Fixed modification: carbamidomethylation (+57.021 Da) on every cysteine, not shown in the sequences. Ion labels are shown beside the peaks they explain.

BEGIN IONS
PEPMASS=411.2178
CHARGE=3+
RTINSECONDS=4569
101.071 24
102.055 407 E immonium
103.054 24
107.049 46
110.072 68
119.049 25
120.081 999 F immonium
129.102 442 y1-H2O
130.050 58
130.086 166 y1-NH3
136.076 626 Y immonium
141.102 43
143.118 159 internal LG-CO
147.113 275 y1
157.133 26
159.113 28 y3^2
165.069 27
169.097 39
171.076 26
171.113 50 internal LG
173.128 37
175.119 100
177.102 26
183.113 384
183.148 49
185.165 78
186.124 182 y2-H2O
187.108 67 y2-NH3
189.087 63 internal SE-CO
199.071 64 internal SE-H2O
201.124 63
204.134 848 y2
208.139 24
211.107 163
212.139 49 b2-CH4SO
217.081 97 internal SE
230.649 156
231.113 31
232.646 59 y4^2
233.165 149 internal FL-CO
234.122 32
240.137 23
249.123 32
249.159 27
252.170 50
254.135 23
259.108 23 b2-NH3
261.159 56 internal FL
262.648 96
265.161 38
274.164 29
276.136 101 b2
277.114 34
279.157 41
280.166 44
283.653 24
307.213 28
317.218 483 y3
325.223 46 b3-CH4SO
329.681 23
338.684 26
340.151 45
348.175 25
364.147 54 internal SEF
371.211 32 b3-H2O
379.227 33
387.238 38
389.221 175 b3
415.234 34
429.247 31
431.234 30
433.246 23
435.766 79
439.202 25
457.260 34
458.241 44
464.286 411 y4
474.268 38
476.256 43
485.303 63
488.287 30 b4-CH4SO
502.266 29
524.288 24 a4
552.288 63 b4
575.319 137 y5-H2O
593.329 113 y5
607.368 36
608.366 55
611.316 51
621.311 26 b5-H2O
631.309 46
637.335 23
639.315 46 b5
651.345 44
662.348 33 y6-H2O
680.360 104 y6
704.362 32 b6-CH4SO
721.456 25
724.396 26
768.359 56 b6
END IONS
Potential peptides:
* M(+15.99)KLYSEFLGK (99%)
Modifications: oxidation on M1
Chemical formula: C57H90N12O16S
Precursor error: -0.2 ppm
Intensity explained: 69%
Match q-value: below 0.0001
Neutral mass: 1230.632 Da

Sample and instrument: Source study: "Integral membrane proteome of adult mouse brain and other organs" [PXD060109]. The sample material stems from Mus musculus. Sample details: genotype: wild type; material: bladder; extract: integral membrane fraction (carbonate-extracted); time: adult. Peptides were generated by digestion with trypsin.